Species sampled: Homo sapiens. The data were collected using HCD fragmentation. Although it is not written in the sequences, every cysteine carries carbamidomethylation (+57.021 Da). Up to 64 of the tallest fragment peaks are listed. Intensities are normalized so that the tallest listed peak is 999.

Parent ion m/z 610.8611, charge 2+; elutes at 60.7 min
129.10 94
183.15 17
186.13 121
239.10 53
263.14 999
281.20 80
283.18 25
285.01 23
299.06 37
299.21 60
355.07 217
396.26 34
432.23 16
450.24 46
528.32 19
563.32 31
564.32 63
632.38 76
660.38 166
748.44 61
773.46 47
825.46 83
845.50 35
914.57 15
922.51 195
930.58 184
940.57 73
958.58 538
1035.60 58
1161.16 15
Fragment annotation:
263.14	y2 +PF
825.46	y8
922.51	y9 +P
1035.60	y10 +L
186.13	b2 +GK
299.21	b3 +L
396.26	b4 +P
748.44	b8
845.50	b9 +P
958.58	b10 +L
528.32	b11++ +P
281.20	b3-H2O
940.57	b10-H2O
930.58	a10
450.24	int(PPGPT)
563.32	int(PGPTPL)
Peptide: GKLPPGPTPLPF [near certain]
Molecular formula: C60H93N13O14
Mass error: +9.1 ppm
Matched intensity: 75%
Backbone bonds with an ion: 7 of 11